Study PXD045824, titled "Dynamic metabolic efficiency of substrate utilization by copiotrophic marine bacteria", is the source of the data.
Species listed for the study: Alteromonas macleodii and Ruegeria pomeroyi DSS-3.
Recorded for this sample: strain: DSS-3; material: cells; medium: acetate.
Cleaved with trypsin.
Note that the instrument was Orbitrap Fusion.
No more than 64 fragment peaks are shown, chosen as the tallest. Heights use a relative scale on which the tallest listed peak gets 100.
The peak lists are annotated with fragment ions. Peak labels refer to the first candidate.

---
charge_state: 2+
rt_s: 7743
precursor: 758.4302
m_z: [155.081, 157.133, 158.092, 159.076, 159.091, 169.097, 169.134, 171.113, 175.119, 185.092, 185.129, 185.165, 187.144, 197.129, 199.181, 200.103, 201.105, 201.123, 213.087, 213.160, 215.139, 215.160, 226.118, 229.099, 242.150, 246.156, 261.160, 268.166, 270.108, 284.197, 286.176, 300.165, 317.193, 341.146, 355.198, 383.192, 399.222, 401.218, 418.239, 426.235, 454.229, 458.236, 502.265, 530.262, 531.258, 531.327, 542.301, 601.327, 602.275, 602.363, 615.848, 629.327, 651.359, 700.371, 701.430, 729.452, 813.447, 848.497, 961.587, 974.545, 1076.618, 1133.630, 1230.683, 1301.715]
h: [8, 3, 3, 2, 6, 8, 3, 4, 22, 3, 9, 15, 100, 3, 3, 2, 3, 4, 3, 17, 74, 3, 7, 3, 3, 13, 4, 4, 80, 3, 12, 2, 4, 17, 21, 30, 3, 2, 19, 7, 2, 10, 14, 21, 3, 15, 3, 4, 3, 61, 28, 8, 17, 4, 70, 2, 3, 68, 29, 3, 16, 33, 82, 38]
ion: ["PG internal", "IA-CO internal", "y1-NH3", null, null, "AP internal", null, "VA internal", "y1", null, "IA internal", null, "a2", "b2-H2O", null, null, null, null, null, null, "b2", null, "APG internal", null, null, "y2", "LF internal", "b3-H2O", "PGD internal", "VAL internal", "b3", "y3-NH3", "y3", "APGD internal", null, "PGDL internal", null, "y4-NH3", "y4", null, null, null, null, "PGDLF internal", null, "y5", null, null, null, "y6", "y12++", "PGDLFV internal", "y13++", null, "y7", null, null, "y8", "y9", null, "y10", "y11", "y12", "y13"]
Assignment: TIAPGDLFVALTAAR - near certain, 99%
Modifications: none
Elemental formula: C69H114N18O20
Precursor mass error: +0.1 ppm
Intensity explained: 86%
Bonds covered: 13 of 14
From protein: UDP-N-acetylmuramoyl-tripeptide--D-alanyl-D-alanine ligase (murF, Q5LU75)
Species: Ruegeria pomeroyi
Neutral mass: 1514.846 Da
Order taken from the database: T1-I2